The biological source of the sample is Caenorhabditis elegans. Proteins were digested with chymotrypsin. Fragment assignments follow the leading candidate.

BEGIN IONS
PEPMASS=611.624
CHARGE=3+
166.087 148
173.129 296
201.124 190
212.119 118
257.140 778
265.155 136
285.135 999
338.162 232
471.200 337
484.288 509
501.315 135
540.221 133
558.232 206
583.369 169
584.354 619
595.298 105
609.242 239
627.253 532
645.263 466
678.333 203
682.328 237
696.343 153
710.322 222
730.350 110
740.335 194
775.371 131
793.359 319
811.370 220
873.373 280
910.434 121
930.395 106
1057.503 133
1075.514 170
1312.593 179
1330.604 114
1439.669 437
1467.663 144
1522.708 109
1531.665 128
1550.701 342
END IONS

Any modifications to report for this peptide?
Yes: deamidation on N8.

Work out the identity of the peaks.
[(166.09, "y1"), (265.16, "y2"), (775.37, "y7"), (1075.51, "y10"), (285.14, "b2"), (471.20, "b4"), (558.23, "b5"), (645.26, "b6"), (873.37, "b8"), (930.40, "b9"), (1330.60, "b13"), (1467.66, "b14"), (1057.50, "y10-H2O"), (730.35, "y14-H2O(2+)"), (338.16, "b3-H2O"), (540.22, "b5-H2O"), (627.25, "b6-H2O"), (740.34, "b7-H2O"), (1312.59, "b13-H2O"), (1550.70, "b15-H2O"), (257.14, "a2"), (1439.67, "a14"), (173.13, "int SL-CO"), (201.12, "int SL")]

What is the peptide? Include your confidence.
* HFADSSLN[+0.9840]GKGNTHTVF 99%